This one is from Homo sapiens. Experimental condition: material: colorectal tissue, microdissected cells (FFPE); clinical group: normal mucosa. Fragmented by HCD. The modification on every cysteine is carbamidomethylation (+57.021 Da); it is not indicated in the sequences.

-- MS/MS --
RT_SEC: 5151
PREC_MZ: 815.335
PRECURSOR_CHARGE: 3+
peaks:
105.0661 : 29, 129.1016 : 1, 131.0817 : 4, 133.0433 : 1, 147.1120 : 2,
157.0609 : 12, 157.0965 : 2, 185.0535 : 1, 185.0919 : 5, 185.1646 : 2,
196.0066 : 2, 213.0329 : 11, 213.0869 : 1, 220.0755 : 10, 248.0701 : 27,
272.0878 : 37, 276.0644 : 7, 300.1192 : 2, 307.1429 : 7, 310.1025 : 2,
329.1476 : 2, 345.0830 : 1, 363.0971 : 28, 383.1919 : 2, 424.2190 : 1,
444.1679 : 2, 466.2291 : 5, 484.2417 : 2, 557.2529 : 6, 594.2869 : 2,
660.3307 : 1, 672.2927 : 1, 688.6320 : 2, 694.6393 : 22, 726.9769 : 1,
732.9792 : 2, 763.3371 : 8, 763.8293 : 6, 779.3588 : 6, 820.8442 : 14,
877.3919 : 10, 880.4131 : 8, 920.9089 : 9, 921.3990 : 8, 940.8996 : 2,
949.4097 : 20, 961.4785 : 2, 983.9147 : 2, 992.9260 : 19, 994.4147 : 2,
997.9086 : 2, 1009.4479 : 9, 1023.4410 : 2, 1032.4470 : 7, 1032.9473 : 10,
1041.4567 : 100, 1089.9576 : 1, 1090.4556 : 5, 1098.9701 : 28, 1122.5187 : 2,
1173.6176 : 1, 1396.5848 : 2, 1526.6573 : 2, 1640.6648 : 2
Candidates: {"SCDPSGSIDECNIETGRCVCK": "99%"}
Mods: only the fixed ones | Calculated monoisotopic mass: 2442.9872 Da | Cleavages seen: 14 of 20 | Species: Homo sapiens | Observed mass: 2442.983 Da
Marked peaks:
- 129.1016: y1-H2O
- 133.0433: C(cam) immonium
- 147.1120: y1
- 157.0965: int(PS-CO)
- 185.0919: int(PS)
- 213.0869: int(DP)
- 220.0755: a2
- 248.0701: b2
- 276.0644: int(CD)
- 300.1192: int(DPS)
- 307.1429: y2
- 329.1476: int(PSGS)
- 345.0830: b3-H2O
- 363.0971: b3
- 557.2529: int(PSGSID)
- 694.6393: y18 3+
- 732.9792: y19 3+
- 763.3371: y12 2+
- 779.3588: y6
- 820.8442: y13 2+
- 877.3919: y14 2+
- 880.4131: y7
- 920.9089: y15 2+
- 940.8996: y16-NH3 2+
- 949.4097: y16 2+
- 983.9147: y17-H2O 2+
- 992.9260: y17 2+
- 1009.4479: y8
- 1032.4470: y18-H2O 2+
- 1032.9473: y18-NH3 2+
- 1041.4567: y18 2+
- 1089.9576: y19-H2O 2+
- 1090.4556: y19-NH3 2+
- 1098.9701: y19 2+
- 1122.5187: y9
- 1640.6648: y13